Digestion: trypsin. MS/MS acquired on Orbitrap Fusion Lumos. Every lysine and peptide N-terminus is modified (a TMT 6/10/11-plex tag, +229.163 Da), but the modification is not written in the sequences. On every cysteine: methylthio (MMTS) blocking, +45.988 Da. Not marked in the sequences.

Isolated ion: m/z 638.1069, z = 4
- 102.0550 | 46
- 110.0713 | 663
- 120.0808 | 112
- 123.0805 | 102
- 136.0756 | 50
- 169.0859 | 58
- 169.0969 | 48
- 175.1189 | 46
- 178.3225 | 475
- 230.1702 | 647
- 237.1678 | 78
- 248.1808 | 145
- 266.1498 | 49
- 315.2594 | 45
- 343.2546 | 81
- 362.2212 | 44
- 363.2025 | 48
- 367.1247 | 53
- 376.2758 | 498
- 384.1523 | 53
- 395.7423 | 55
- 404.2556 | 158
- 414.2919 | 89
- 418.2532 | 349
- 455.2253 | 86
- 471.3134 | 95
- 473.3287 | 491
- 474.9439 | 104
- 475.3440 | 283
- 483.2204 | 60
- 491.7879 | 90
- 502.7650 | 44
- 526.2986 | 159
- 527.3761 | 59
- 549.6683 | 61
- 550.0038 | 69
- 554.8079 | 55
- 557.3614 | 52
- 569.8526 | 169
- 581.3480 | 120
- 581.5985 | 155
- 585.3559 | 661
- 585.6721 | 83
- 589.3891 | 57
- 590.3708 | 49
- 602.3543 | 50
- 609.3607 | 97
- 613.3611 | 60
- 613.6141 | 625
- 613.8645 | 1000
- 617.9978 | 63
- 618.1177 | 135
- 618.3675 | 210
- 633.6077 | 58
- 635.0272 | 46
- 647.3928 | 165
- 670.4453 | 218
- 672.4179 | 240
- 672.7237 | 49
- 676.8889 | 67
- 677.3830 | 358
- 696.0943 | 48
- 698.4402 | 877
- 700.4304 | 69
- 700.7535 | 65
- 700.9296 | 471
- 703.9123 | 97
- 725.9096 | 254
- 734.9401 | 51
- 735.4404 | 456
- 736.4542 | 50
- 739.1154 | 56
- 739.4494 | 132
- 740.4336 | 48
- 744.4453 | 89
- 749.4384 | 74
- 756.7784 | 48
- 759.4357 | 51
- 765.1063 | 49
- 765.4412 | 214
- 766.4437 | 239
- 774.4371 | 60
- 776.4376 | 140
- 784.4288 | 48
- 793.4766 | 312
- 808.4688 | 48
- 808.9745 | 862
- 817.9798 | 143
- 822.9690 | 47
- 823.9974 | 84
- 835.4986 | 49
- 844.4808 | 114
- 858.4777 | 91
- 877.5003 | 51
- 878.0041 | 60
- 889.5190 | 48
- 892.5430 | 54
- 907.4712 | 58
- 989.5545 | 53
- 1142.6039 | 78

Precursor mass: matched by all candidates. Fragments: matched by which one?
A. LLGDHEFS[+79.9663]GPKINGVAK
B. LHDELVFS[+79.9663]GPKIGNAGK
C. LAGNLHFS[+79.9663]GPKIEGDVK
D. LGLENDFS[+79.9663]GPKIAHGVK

C
Matched b and y ions by option: 3 for A, 4 for B, 18 for C and 4 for D.

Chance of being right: 99%
Ion assignments:
Imm-E	102.0550
Imm-H	110.0713
Imm-F	120.0808
intact tag	230.1702
a1	315.2594
b1	343.2546
y1	376.2758
b2	414.2919
b6^2+	418.2532
b3	471.3134
y2	475.3440
b7^2+	491.7879
b8-H3PO4^2+	526.2986
b9-H3PO4^2+	554.8079
a4	557.3614
b4	585.3559
y3	590.3708
prec-H3PO4^4+	613.6141
prec-H3PO4^4+ isotope	613.8645
y12^3+	617.9978
prec-H2O^4+	633.6077
y4	647.3928
a5	670.4453
y8^2+	672.4179
b5	698.4402
y9^2+	700.9296
y10-H3PO4^2+	735.4404
y5	776.4376
y10^2+	784.4288
y11-H3PO4^2+	808.9745
b6	835.4986
y12-H3PO4^2+	877.5003
y12-H3PO4^2+ isotope	878.0041
y6	889.5190